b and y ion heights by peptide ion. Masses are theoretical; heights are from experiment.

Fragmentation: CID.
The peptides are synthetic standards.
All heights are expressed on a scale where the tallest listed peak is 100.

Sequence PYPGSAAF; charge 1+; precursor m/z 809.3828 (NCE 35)
415.198 2 b4
502.230 3 b5
549.267 100 y6
573.267 6 b6
644.304 21 b7
712.330 3 y7

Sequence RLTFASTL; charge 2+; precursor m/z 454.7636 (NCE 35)
132.102 10 y1
233.150 34 y2
270.192 3 b2
320.182 24 y3
371.240 28 b3
389.216 83 b7^2
391.219 7 y4
518.309 14 b4
538.287 7 y5
589.346 48 b5
676.378 52 b6
777.425 100 b7

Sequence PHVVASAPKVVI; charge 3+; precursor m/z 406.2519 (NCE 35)
132.102 6 y1
229.670 1 y4^2
278.197 14 y5^2
296.166 1 b6^2
313.715 5 y6^2
331.685 10 b7^2
357.231 2 y7^2
433.256 1 b4
493.793 5 b10^2
504.293 3 b5
543.327 100 b11^2
555.386 28 y5
591.325 3 b6
626.424 4 y6
662.362 6 b7

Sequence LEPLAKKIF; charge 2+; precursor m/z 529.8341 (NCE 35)
166.086 1 y1
243.134 8 b2
279.170 1 y2
326.705 4 b6^2
407.265 2 y3
408.771 100 y7^2
447.295 7 b8^2
473.292 2 y8^2
606.397 4 y5
652.403 3 b6
719.481 2 y6
780.498 3 b7
816.534 20 y7
893.582 3 b8

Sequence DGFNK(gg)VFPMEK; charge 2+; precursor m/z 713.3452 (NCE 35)
276.155 4 y2
320.124 2 b3
375.696 1 y6^2
388.190 2 b6^2
407.196 4 y3
434.167 3 b4
461.725 2 b7^2
496.765 1 y7^2
504.249 100 y4
510.251 5 b8^2
553.787 18 y8^2
627.321 18 y9^2
640.292 3 b10^2
651.317 72 y5
655.832 57 y10^2
676.305 18 b5
750.385 26 y6
775.373 28 b6
922.442 82 b7
992.523 11 y7
1019.495 3 b8
1106.566 6 y8
1150.535 4 b9
1279.578 9 b10

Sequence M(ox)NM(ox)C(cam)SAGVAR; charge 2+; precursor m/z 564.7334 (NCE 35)
175.119 24 y1
246.156 100 y2
262.086 17 b2
280.661 2 y6^2
345.224 26 y3
402.246 91 y4
409.121 30 b3
434.194 26 y8^2
473.283 46 y5
491.216 15 y9^2
560.315 24 y6
656.184 7 b5
720.346 80 y7
727.221 11 b6
784.242 7 b7
867.381 43 y8
883.311 35 b8
954.348 24 b9
981.424 15 y9

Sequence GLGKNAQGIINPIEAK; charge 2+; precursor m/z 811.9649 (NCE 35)
347.193 8 y3
356.229 11 b4
420.240 2 b9^2
460.277 1 y4
470.272 15 b5
541.309 32 b6
557.329 74 y5
582.330 4 b12^2
634.354 5 y12^2
638.872 7 b13^2
669.368 40 b7
671.372 88 y6
698.401 16 y13^2
703.394 6 b14^2
726.389 13 b8
726.912 66 y14^2
738.912 9 b15^2
783.454 10 y15^2
784.456 70 y7
839.473 35 b9
897.540 21 y8
952.557 60 b10
954.562 100 y9
1066.600 66 b11
1082.620 41 y10
1153.658 54 y11
1267.700 69 y12
1276.737 19 b13
1405.780 32 b14
1476.817 9 b15

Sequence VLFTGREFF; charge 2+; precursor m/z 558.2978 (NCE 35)
166.086 4 y1
213.160 28 b2
313.155 4 y2
360.228 11 b3
402.224 1 b7^2
442.197 1 y3
452.222 60 y7^2
461.276 27 b4
475.758 15 b8^2
508.764 8 y8^2
518.297 2 b5
598.298 2 y4
655.320 23 y5
674.398 2 b6
756.367 35 y6
803.441 8 b7
903.436 100 y7
950.509 25 b8
1016.520 2 y8

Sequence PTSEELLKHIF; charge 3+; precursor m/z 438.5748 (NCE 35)
166.086 24 y1
199.108 11 b2
272.666 2 y4^2
279.170 19 y2
286.140 2 b3
385.750 29 y6^2
415.182 21 b4
416.229 52 y3
450.271 9 y7^2
514.792 1 y8^2
518.277 46 b9^2
544.324 32 y4
558.308 51 y9^2
574.819 67 b10^2
608.832 100 y10^2
657.309 22 b6
770.393 6 b7
898.488 3 b8
899.535 2 y7

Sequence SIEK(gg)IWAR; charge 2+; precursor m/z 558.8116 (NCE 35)
175.119 15 y1
201.123 17 b2
246.156 33 y2
273.163 2 y4^2
330.166 12 b3
343.198 1 b5^2
394.232 4 y5^2
432.235 100 y3
436.237 4 b6^2
458.754 84 y6^2
471.756 5 b7^2
515.296 12 y7^2
545.319 59 y4
572.304 19 b4
685.388 54 b5
787.457 43 y5
871.467 40 b6
916.500 64 y6
942.504 27 b7

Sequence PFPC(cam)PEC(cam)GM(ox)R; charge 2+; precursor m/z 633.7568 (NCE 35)
245.128 3 b2
463.170 1 y7^2
502.212 3 b4
511.696 100 y8^2
539.206 1 y4
585.230 6 y9^2
765.302 14 y6
925.332 2 y7
1022.385 18 y8

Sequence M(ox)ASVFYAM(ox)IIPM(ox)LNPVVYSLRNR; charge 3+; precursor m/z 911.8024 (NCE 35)
306.112 1 b3
405.180 3 b4
454.259 1 y7^2
552.249 6 b5
609.341 4 y10^2
645.379 1 y5
665.883 2 y11^2
715.312 4 b6
739.401 2 y12^2
786.349 3 b7
787.927 100 y13^2
808.442 1 y6
844.469 44 y14^2
901.011 9 y15^2
933.384 2 b8
974.529 25 y16^2
1010.048 40 y17^2
1046.469 8 b9
1091.579 46 y18^2
1159.553 13 b10
1165.113 79 y19^2
1214.648 24 y20^2
1258.164 24 y21^2
1293.682 4 y22^2